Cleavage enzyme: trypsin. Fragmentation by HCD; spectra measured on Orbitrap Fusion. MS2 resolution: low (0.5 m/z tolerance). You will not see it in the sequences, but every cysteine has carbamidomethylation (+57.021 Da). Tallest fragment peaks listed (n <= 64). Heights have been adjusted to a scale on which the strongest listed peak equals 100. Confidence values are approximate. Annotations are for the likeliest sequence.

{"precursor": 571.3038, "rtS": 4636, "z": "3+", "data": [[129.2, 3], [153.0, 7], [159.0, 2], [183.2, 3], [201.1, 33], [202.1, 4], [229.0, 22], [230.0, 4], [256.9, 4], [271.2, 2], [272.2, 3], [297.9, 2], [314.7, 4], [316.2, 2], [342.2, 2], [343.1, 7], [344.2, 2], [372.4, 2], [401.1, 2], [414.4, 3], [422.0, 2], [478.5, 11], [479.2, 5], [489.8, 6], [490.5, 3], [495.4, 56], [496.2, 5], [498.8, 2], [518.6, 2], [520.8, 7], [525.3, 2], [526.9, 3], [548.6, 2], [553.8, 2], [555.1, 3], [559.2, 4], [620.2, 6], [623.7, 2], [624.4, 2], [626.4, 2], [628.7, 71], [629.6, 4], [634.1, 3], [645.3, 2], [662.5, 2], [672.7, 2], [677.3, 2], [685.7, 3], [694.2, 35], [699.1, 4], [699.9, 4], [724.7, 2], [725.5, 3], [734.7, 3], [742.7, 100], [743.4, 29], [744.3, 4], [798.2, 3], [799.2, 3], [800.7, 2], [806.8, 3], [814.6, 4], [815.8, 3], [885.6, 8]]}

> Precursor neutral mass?
(m/z − 1.00728) × 3 = 1710.890 Da.

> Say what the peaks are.
y2 at 272.2, y5 at 626.4, y8²⁺ at 478.5, y10²⁺ at 628.7, y11²⁺ at 694.2, y12²⁺ at 742.7, y12³⁺ at 495.4, b2 at 229.0, a2 at 201.1, Imm-W at 159.0

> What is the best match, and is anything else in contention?
VEPMNWISEVVRPR (99%)

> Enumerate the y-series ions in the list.
y2, y5, y8, y10, y11 and y12.

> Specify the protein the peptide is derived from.
Acetyl-coenzyme A carboxylase carboxyl transferase subunit beta (accD, A9VWE8), residues 2 to 15.